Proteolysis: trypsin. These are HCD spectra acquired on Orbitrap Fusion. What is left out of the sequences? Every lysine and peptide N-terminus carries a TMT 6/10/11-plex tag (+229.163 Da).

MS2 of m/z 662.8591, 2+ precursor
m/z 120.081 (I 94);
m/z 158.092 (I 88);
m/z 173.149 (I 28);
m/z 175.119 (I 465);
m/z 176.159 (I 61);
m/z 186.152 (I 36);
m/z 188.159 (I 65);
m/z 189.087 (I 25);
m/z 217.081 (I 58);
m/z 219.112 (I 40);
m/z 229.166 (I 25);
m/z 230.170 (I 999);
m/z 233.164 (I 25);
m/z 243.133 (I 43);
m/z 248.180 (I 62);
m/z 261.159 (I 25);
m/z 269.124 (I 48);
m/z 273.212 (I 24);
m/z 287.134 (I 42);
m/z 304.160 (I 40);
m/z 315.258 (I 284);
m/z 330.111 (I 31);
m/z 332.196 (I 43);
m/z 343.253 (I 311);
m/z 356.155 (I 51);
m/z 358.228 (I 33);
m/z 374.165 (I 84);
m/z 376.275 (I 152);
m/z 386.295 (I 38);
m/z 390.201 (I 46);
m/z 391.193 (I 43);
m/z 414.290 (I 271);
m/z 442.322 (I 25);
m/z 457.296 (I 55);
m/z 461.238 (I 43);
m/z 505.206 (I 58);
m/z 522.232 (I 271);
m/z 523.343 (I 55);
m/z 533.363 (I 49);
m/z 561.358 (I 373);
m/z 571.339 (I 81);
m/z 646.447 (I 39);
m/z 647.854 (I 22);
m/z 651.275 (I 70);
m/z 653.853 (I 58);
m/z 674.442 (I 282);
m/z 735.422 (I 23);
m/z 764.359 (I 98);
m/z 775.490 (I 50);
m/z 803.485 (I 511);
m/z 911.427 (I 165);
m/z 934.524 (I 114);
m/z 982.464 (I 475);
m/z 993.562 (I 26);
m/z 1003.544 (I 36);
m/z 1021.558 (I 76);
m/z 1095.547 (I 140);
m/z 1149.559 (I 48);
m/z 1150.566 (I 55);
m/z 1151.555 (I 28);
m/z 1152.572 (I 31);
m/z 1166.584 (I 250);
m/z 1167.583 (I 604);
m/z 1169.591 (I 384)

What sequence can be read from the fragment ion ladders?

Precursor: m/z 662.8591; charge: 2+; neutral mass: 1323.704 Da.

The y ions, taken from the C-terminus, build up from water plus a proton (19.018):
y1 175.119: +156.101 = R
y2 304.160: +129.041 = E
y3 391.193: +87.033 = S
y4 522.232: +131.039 = M
y5 651.275: +129.043 = E
y6 764.359: +113.084 = L/I
y7 911.427: +147.068 = F
y8 982.464: +71.037 = A
Interval from the last y ion to the full peptide (MH+): 342.25 = L/I with the terminal +229.16

b fragments, read from the N-terminus, starting with one proton (1.007):
b1 343.253: +342.246 = L/I with the terminal +229.16
b2 414.290: +71.037 = A
b3 561.358: +147.068 = F
b4 674.442: +113.084 = L/I
b5 803.485: +129.043 = E
b6 934.524: +131.039 = M
b7 1021.558: +87.034 = S
Going from the last b ion to the whole peptide (MH+ minus water): 285.14 = a gap that fits E + R, or V + W (order open)

The peptide matched here is IAFLEMSER; its mass is calculated as 1323.706 Da. The mass differences alone cannot distinguish L from I.

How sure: 99%
Identified fragments: 175.12 -> y1 | 304.16 -> y2 | 391.19 -> y3 | 522.23 -> y4 | 651.28 -> y5 | 764.36 -> y6 | 911.43 -> y7 | 982.46 -> y8 | 343.25 -> b1 | 414.29 -> b2 | 561.36 -> b3 | 674.44 -> b4 | 803.49 -> b5 | 934.52 -> b6 | 1021.56 -> b7 | 158.09 -> y1-NH3 | 287.13 -> y2-NH3 | 374.17 -> y3-NH3 | 505.21 -> y4-NH3 | 1003.54 -> b7-H2O | 315.26 -> a1 | 386.30 -> a2 | 533.36 -> a3 | 646.45 -> a4 | 775.49 -> a5 | 993.56 -> a7 | 653.85 -> precursor-H2O^2 | 189.09 -> internal-SE-CO | 217.08 -> internal-SE | 219.11 -> internal-AF | 233.16 -> internal-FL-CO | 243.13 -> internal-LE | 261.16 -> internal-FL | 332.20 -> internal-AFL | 390.20 -> internal-FLE | 461.24 -> internal-AFLE | 120.08 -> Imm-F | 230.17 -> tag ion